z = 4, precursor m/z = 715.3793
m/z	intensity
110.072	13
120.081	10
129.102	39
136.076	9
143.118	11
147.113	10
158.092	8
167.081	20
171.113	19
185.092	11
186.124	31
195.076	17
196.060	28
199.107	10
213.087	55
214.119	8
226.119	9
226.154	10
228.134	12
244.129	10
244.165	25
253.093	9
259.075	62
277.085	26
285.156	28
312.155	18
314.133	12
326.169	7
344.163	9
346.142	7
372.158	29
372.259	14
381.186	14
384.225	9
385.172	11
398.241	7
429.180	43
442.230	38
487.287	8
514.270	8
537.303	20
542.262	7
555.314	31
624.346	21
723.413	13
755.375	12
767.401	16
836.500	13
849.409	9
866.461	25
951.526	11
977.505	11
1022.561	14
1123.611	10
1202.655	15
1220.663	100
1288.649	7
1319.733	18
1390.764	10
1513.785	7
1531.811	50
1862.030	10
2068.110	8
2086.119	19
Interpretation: EM[+15.9949]LGINVPTDKLPDVPTADLVHDKPK - 99%
Precursor mass error: -0.5 ppm
Explained intensity: 79%
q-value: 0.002
Marked peaks:
- 110.072: imm(H)
- 129.102: y1-H2O
- 143.118: LG-CO internal
- 147.113: y1
- 171.113: LG internal
- 186.124: NV-CO internal
- 199.107: PT internal
- 213.087: b2-CH4SO
- 214.119: NV internal
- 226.154: y2-H2O
- 228.134: IN internal
- 244.129: DK internal
- 244.165: y2
- 253.093: HD internal
- 259.075: b2-H2O
- 277.085: b2
- 285.156: GIN internal
- 312.155: PDV internal
- 314.133: PTD internal
- 326.169: b3-CH4SO
- 372.158: b3-H2O
- 372.259: y3
- 381.186: HDK internal
- 384.225: GINV internal
- 385.172: PTAD internal
- 398.241: LGIN internal
- 429.180: b4-H2O
- 442.230: PTDK internal
- 487.287: y4
- 542.262: b5-H2O
- 555.314: PTDKL internal
- 624.346: y5
- 723.413: y6
- 755.375: b7-H2O
- 836.500: y7
- 951.526: y8
- 1022.561: y9
- 1123.611: y10
- 1202.655: y11-H2O
- 1220.663: y11
- 1319.733: y12
- 1531.811: y14
- 2068.110: y19-H2O
- 2086.119: y19

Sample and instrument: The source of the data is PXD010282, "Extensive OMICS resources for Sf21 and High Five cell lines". Organisms in this study: Spodoptera frugiperda and Trichoplusia ni. The sample: strain: Sf21; material: cells; extract: tryptic peptides, high pH reversed-phase prefractionated; method: MaxQuant Andromeda peak list, HCD FTMS. Digested with trypsin. These are deconvoluted peaks, so an ion of higher charge, the precursor included, can appear at its 1+ m/z.